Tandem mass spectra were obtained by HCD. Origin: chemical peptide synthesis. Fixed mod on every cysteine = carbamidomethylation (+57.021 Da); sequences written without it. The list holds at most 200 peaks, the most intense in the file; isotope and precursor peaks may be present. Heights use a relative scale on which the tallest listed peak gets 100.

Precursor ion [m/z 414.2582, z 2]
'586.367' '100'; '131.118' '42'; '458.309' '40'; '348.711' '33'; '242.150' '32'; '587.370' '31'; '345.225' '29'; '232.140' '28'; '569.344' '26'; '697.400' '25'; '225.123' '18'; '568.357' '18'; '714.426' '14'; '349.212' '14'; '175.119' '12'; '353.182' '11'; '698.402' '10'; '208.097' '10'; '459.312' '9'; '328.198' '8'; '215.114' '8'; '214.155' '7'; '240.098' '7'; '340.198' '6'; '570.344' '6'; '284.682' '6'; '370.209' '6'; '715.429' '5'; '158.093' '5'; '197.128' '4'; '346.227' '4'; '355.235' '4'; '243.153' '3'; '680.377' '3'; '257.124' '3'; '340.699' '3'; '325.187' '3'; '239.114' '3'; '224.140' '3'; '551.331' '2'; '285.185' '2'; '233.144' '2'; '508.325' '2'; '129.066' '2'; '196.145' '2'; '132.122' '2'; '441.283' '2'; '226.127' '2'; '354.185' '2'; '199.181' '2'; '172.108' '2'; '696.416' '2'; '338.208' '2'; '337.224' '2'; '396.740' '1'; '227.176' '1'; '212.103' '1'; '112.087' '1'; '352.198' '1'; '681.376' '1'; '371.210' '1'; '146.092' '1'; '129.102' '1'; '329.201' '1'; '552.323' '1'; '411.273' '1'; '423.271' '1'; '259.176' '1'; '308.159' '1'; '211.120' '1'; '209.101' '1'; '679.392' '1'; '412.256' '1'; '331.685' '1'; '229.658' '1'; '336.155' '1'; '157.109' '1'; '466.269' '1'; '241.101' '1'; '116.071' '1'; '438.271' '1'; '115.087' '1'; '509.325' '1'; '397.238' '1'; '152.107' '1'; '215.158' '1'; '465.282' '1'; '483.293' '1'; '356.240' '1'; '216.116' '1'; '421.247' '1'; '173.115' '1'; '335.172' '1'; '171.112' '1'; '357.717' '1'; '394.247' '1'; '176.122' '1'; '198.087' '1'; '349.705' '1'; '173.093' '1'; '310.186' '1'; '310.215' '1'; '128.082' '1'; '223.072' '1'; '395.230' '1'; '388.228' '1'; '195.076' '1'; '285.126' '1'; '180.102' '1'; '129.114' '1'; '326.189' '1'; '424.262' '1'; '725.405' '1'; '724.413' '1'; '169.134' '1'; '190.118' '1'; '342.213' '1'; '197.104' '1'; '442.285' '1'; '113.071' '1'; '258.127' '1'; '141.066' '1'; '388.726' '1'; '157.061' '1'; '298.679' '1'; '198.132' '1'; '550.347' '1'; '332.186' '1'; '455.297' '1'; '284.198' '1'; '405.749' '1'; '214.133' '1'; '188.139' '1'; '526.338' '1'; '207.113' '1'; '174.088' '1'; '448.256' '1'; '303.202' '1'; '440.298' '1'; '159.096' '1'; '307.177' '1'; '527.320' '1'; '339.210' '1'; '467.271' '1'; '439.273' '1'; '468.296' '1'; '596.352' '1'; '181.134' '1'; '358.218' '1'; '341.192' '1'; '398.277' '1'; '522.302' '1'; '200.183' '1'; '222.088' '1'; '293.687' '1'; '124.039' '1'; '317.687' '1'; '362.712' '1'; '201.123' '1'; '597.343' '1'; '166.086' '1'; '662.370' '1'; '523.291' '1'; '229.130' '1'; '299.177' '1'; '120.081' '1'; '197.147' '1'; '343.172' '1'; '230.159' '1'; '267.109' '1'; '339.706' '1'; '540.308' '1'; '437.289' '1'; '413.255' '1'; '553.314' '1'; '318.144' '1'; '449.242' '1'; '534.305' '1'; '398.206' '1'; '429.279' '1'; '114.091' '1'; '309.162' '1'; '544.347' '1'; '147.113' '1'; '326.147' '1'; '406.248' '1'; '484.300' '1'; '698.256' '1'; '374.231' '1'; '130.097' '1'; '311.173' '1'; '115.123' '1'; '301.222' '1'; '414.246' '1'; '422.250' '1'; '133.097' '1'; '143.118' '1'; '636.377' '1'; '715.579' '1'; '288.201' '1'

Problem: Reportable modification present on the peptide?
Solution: No, nothing to report.

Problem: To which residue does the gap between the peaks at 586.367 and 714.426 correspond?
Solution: The observed gap, 128.059, agrees with the residue mass of glutamine (Q), 128.059.

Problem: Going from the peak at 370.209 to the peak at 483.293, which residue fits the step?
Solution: Difference 113.084, in line with leucine or isoleucine (L/I) (residue mass 113.084).

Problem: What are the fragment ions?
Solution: 112.087 R-NH3 immonium, 129.114 R immonium, 143.118 internal-LG-CO, 157.109 y1-H2O, 158.093 y1-NH3, 159.096 y1-NH3 13C, 171.112 internal-LG, 175.119 y1, 176.122 y1 13C, 199.181 internal-LL-CO, 200.183 internal-LL-CO 13C, 214.155 a2, 215.114 y2-NH3, 215.158 a2 13C, 216.116 y2-NH3 13C, 224.140 b2-H2O, 225.123 b2-NH3, 226.127 b2-NH3 13C, 227.176 internal-LL, 229.130 internal-QQ-CO, 229.658 y4^2+, 230.159 y4^2+ 13C, 232.140 y2, 233.144 y2 13C, 242.150 b2, 243.153 b2 13C, 257.124 internal-QQ, 258.127 internal-QQ 13C, 284.198 internal-LLG, 293.687 y5^2+, 328.198 y3-NH3, 329.201 y3-NH3 13C, 342.213 a3, 345.225 y3, 346.227 y3 13C, 352.198 b3-H2O, 353.182 b3-NH3, 354.185 b3-NH3 13C, 355.235 internal-QLL, 356.240 internal-QLL 13C, 357.717 y6^2+, 358.218 y6^2+ 13C, 370.209 b3, 371.210 b3 13C, 405.749 precursor-NH3^2+, 406.248 precursor-NH3^2+ 13C, 412.256 internal-QLLG, 413.255 internal-QLLG 13C, 440.298 y4-H2O, 441.283 y4-NH3, 442.285 y4-NH3 13C, 455.297 a4, 458.309 y4, 459.312 y4 13C, 465.282 b4-H2O, 466.269 b4-NH3, 467.271 b4-NH3 13C, 483.293 b4, 484.300 b4 13C, 569.344 y5-NH3, 570.344 y5-NH3 13C, 586.367 y5, 587.370 y5 13C, 636.377 b6-NH3, 697.400 y6-NH3, 698.402 y6-NH3 13C, 714.426 y6, 715.429 y6 13C

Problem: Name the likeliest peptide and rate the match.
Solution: LQQLLGR
Match confidence: 99%

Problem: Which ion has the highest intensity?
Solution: m/z 586.367 = y5; the last 5 residues (QLLGR), charge 1+.